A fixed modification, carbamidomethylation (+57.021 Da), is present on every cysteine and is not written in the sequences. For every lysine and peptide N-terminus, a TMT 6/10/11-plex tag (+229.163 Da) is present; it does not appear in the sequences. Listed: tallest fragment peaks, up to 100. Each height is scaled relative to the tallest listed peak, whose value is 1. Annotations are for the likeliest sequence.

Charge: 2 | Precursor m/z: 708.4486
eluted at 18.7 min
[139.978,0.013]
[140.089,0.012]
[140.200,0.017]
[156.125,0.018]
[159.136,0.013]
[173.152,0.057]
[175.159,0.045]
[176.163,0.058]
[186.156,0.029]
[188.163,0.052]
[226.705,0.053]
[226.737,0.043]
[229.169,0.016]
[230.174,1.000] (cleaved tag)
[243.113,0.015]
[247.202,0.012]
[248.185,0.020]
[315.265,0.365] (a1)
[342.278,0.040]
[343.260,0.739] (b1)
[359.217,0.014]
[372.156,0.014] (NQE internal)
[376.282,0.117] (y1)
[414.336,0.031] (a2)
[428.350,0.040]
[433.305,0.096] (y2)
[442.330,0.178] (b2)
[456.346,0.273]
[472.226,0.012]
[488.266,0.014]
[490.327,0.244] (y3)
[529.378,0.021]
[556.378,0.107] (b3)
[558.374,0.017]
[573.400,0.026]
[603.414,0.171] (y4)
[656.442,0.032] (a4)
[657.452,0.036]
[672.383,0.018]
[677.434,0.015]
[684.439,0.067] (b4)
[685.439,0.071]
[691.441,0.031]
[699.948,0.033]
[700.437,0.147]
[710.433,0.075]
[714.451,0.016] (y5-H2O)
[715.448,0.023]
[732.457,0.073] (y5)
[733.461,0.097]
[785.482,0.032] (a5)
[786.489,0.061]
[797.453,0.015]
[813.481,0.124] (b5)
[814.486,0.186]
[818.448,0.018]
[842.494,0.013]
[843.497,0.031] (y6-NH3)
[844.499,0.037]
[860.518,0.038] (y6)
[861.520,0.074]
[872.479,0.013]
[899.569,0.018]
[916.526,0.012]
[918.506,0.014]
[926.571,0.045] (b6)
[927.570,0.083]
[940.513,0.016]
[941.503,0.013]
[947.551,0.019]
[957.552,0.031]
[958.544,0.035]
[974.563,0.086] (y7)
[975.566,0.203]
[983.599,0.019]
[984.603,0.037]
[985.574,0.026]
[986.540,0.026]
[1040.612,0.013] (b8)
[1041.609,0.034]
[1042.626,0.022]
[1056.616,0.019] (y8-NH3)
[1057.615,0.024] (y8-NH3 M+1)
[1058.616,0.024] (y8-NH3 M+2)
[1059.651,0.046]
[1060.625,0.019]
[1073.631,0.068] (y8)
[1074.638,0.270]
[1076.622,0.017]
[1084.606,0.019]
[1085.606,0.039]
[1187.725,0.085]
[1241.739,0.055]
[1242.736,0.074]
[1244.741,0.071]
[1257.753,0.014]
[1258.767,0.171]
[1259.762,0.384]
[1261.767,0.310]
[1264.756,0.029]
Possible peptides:
- IVNQELGGK | almost certain, 99%
Modifications: only the fixed ones
Molecular formula: C57[13C]8H112N14[15N]2O18
Monoisotopic mass: 1414.8550 Da
Error: +19.5 ppm
Matched intensity: 48%
Bonds covered: 8 of 8
Stretches of unproven order: none

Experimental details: The sample was taken from Arabidopsis thaliana. Recorded for this sample: material: whole seedlings. Cleavage enzyme: trypsin. Spectra were acquired by HCD fragmentation; the instrument was Q Exactive.